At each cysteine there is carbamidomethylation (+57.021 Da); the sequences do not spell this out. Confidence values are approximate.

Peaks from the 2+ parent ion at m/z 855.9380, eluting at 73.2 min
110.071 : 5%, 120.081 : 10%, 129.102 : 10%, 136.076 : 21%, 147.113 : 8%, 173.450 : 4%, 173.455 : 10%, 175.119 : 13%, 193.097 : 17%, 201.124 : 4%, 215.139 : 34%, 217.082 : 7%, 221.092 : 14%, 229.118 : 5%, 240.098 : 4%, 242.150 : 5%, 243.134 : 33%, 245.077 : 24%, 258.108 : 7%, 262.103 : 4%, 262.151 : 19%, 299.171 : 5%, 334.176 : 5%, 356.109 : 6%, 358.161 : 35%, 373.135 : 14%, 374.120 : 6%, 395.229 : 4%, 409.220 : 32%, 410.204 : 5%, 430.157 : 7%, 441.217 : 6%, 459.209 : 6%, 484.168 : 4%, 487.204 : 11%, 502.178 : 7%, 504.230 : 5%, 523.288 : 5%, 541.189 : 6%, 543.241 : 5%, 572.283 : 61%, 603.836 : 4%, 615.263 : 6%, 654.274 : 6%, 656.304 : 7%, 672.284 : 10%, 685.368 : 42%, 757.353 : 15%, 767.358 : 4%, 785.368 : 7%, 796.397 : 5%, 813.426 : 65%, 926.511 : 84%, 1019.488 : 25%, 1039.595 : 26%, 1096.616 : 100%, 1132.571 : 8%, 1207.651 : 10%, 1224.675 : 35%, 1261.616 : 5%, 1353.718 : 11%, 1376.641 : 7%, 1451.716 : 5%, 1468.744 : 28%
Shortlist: {"IEDEQGLLQIYFSR": "99%"}
Modified residues: none
Mass error: -0.6 ppm
Matched intensity: 81%
Backbone bonds with an ion: 12 of 13
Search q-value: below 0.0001
Protein: Lysine--tRNA ligase (lysS, A0AA86DXG0)
Organism: Sulfurospirillum multivorans
Observed mass: 1709.861 Da
What each peak is: y_1+ +R (175.12), y_2+ +S (262.15), y_3+ +F (409.22), y_4+ +Y (572.28), y_5+ +I (685.37), y_6+ +Q (813.43), y_7+ +L (926.51), y_8+ +L (1039.60), y_9+ +G (1096.62), y_10+ +Q (1224.68), y_11+ +E (1353.72), y_12+ +D (1468.74), b_2+ +IE (243.13), b_3+ +D (358.16), b_4+ +E (487.20), b_5+ +Q (615.26), b_6+ +G (672.28), b_7+ +L (785.37), y_6-NH3+ (796.40), y_10-NH3+ (1207.65), y_10-H2O++ (603.84), y_12-NH3+ (1451.72), b_6-H2O+ (654.27), b_7-H2O+ (767.36), a_2+ (215.14), a_4+ (459.21), internal ED-CO (217.08), internal EQ-H2O (240.10), internal LQ (242.15), internal ED (245.08), internal EQ (258.11), internal QGL (299.17), internal EDE-H2O (356.11), internal DEQ (373.14), internal EDE (374.12), internal DEQG (430.16), internal EDEQ (502.18), F immonium (120.08), Y immonium (136.08)
Likely co-fragmented peptide: GYLDELYVTSQYMK, charge 2, m/z 855.41; its peaks: y_1+ (147.11), b_2+ (221.09), b_3+ (334.18), y_3+ (441.22), y_5+ (656.30), y_6+ (757.35), y_8+ (1019.49), y_9+ (1132.57), y_10+ (1261.62), y_11+ (1376.64)

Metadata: Species listed for the study: Sulfurospirillum multivorans and Sulfurospirillum cavolei NBRC 109482. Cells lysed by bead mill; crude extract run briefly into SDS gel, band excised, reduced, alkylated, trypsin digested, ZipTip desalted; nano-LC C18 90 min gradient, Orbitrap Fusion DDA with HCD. Sample details: material: cells; extract: crude extract, short SDS gel cleanup. For digestion, trypsin was used. Instrument: Orbitrap Fusion, HCD.